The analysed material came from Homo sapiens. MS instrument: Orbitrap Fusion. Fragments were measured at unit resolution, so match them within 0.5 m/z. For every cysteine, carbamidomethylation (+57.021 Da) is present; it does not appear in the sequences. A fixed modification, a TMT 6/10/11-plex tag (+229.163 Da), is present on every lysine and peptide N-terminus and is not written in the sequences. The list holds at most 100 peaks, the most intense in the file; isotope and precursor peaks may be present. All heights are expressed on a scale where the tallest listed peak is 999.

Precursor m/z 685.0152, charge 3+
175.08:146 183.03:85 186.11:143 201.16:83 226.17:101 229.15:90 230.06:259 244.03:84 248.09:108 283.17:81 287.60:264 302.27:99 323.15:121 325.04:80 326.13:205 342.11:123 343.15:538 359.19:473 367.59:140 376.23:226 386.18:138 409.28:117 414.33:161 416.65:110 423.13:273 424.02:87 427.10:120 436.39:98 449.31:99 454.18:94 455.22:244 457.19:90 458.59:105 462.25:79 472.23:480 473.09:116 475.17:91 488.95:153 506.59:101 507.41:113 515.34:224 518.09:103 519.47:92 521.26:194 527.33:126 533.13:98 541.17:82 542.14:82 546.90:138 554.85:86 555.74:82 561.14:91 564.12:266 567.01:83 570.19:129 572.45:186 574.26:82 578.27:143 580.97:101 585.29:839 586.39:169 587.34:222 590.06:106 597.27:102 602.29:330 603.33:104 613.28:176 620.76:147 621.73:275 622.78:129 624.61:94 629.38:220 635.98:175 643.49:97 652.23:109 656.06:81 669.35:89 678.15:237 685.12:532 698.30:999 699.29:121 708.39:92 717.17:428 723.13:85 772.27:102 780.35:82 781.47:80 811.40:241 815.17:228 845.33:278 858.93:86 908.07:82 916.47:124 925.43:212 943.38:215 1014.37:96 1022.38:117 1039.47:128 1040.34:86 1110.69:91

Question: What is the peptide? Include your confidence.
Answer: GVS[Phospho]FDQANNLLIEPAR, 99%

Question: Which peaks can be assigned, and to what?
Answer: [(698.30, "y6+"), (585.29, "y5+"), (343.15, "y3+"), (472.23, "y4+"), (602.29, "b4-H3PO4+"), (621.73, "b9++"), (811.40, "y7+"), (629.38, "b10-H3PO4++"), (943.38, "b6+"), (925.43, "y8+ or b6-H2O+"), (326.13, "y3-NH3+"), (586.39, "y5+ isotope"), (175.08, "y1+"), (386.18, "b2+"), (1039.47, "y9+"), (699.29, "y6+ isotope"), (473.09, "y4+ isotope"), (603.33, "b4-H3PO4+ isotope"), (1014.37, "b7+"), (454.18, "y4-H2O+ or y8-H2O++"), (1040.34, "y9+ isotope")]